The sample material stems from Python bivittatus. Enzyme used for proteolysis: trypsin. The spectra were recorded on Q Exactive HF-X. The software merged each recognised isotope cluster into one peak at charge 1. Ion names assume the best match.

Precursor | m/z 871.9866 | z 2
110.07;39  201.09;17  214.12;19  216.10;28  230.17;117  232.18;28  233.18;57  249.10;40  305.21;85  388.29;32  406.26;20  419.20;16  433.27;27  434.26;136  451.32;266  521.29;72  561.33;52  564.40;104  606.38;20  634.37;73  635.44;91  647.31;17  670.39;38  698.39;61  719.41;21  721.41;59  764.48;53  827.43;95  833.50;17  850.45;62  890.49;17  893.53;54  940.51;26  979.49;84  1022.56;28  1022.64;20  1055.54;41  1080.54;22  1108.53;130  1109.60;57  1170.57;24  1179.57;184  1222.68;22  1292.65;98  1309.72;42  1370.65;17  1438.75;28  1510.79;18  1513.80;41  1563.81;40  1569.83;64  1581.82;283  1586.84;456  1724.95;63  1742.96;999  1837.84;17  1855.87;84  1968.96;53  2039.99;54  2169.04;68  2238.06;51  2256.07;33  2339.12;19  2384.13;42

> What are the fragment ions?
y1 +K[TMTpro] = 451.32 | y2 +L = 564.40 | y3 +A = 635.44 | y4 +E = 764.48 | y5 +E = 893.53 | y6 +E = 1022.56 | y7 +S = 1109.60 | y8 +L = 1222.68 | y9 +S = 1309.72 | b1 +[TMTpro]-E = 434.26 | b2 +S = 521.29 | b3 +L = 634.37 | b4 +S = 721.41 | b5 +E = 850.45 | b6 +E = 979.49 | b7 +E = 1108.53 | b8 +A = 1179.57 | b9 +L = 1292.65 | a1 = 406.26 | a3 = 606.38 | a7 = 1080.54 | p = 1742.96 | tag ion = 305.21

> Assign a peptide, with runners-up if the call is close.
[TMTpro]-ESLSEEEALK[TMTpro]
Certainty: 99%
Could also be: -

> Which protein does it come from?
Serrate RNA effector molecule homolog isoform X1 (SRRT, A0A9F2WLH9), residues 675 to 684.